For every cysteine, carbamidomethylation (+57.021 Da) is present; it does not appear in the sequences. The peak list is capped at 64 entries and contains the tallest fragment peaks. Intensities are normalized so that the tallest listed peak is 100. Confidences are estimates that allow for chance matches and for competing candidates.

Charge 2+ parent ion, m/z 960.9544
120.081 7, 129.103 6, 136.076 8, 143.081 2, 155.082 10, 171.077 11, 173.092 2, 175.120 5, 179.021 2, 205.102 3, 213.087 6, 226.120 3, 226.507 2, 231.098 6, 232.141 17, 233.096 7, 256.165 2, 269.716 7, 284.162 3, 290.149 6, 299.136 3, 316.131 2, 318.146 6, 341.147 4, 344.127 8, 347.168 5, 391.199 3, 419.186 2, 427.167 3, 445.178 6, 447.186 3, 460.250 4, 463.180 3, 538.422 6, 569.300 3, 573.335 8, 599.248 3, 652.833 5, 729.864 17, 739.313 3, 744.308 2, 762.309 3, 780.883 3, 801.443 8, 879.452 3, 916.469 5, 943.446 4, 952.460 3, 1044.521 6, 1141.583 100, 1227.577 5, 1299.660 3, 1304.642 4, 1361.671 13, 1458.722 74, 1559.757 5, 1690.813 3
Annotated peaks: 175.120 y1 +R | 232.141 y2 +G | 347.168 y3 +D | 460.250 y4 +I | 573.335 y5 +I | 801.443 y7 +LD | 916.469 y8 +D | 1044.521 y9 +Q | 1141.583 y10 +P | 1304.642 y11 +Y | 652.833 y11^2 | 1361.671 y12 +G | 1458.722 y13 +P | 729.864 y13^2 | 1559.757 y14 +T | 1690.813 y15 +M | 231.098 b2 +ET | 463.180 b4 +MT | 213.087 b2-H2O | 344.127 b3-H2O | 445.178 b4-H2O | 599.248 b6-H2O | 762.309 b7-H2O | 155.082 internal-PG | 205.102 internal-TM-CO | 226.120 internal-PQ | 233.096 internal-TM | 318.146 internal-PGY | 341.147 internal-PQD | 136.076 imm. Y
Assignment: ETMTPGYPQDLDIIDGR
How sure: secure
Modified residues: none | Chemical formula: C82H129N21O30S | Monoisotopic mass: 1919.8935 Da | Error: +0.4 ppm | Explained intensity: 78% | Bonds covered: 14 of 16 | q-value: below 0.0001 | Species: Homo sapiens | Neutral mass: 1919.894 Da | Residues whose order the peaks leave open: E1-T2, L11-D12

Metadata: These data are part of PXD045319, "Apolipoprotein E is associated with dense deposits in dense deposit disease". Sample from Homo sapiens. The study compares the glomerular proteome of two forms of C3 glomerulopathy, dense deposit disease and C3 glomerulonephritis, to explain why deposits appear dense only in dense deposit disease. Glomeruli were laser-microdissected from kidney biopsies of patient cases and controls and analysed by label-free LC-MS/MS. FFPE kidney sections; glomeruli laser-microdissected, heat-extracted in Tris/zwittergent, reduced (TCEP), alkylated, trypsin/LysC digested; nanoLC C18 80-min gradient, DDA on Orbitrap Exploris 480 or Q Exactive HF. Sample details: material: laser-microdissected glomeruli (FFPE kidney biopsy). Digestion: trypsin.